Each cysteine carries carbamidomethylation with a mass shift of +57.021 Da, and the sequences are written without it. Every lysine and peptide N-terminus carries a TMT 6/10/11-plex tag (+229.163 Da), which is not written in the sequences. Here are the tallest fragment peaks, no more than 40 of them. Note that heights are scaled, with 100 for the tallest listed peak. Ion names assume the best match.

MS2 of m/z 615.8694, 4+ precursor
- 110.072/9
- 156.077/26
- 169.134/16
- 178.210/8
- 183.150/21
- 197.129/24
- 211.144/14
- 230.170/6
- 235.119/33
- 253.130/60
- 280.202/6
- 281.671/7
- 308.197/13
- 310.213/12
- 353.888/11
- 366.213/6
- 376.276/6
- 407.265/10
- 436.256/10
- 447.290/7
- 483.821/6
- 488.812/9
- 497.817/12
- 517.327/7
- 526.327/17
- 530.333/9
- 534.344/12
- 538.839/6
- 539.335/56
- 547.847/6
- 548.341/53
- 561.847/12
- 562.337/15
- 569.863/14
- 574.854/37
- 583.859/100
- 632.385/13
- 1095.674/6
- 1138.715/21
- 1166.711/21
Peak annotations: 156.077 [y1 +H], 253.130 [y2 +P], 366.213 [y3 +I], 562.337 [y5 +PV], 281.671 [y5(2+)], 447.290 [b6(2+)], 497.817 [b7(2+) +T], 1095.674 [b8 +T], 548.341 [b8(2+)], 1166.711 [b9 +A], 583.859 [b9(2+)], 632.385 [b10(2+) +P], 235.119 [y2-H2O], 488.812 [b7-H2O(2+)], 539.335 [b8-H2O(2+)], 574.854 [b9-H2O(2+)], 1138.715 [a9], 169.134 [internal-PV-CO], 183.150 [internal-PI-CO], 197.129 [internal-PV], 211.144 [internal-PI], 308.197 [internal-PIP], 310.213 [internal-LPV], 407.265 [internal-PLPV], 436.256 [internal-PPIQ], 110.072 [immonium H], 230.170 [intact tag]
Peptide matches:
  RPIPISTTAPPIQSPLPVIPH (0.90)
Mods: only the fixed ones
Precursor mass error: +0.7 ppm
Matched intensity: 84%
Bonds covered: 9 of 20
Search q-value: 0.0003
From protein: LIM domain-binding protein 3 (Ldb3, Q9JKS4)
Residues: 85-105
Neutral mass: 2459.448 Da
Peptide ends: one end was not made by the enzyme
Residues the ladder does not order: R1-S6, P11-L16, P17-V18

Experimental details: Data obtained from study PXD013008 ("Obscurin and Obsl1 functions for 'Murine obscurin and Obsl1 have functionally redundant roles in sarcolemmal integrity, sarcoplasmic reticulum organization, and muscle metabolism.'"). The origin of the sample is Mus musculus. Recorded for this sample: run type: fraction series; material: soleus muscle. Proteolytic enzyme: trypsin. How were the spectra acquired? On LTQ Orbitrap Elite, using HCD.